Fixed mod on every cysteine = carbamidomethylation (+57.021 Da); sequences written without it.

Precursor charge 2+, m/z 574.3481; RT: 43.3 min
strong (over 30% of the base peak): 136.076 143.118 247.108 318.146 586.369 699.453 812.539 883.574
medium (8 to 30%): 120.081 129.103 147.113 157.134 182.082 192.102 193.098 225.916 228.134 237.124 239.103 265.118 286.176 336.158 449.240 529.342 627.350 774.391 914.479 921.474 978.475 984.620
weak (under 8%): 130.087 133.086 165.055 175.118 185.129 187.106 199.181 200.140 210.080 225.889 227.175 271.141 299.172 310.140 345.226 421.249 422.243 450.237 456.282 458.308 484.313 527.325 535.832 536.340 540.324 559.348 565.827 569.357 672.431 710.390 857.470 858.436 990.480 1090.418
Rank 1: YTALIGALGLR, 0.99
Mass error: +4.8 ppm
Explained intensity: 59%
Bond coverage: 9 of 10
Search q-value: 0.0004
What each peak is: 136.076: immonium Y, 157.134: internal AL-CO, 175.118: y1, 185.129: internal AL, 199.181: internal LI-CO, 227.175: internal LI, 237.124: a2, 247.108: b2-H2O, 265.118: b2, 286.176: internal TAL, 299.172: internal GALG, 318.146: b3-H2O, 336.158: b3, 345.226: y3, 449.240: b4, 458.308: y4, 529.342: y5, 565.827: p-NH3 2+, 586.369: y6, 699.453: y7, 812.539: y8, 883.574: y9, 984.620: y10

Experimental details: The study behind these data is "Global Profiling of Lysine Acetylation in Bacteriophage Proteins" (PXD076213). The study profiles lysine acetylation across the proteome of the Acinetobacter baumannii phage vB_AbaM_DLP3. It compares purified phage particles with phage-infected host cells sampled 15 minutes after infection, and tests several protein solubilisation methods (urea, RapiGest, deoxycholate) to improve coverage. Enzyme: trypsin. Acquisition: HCD on Q Exactive HF.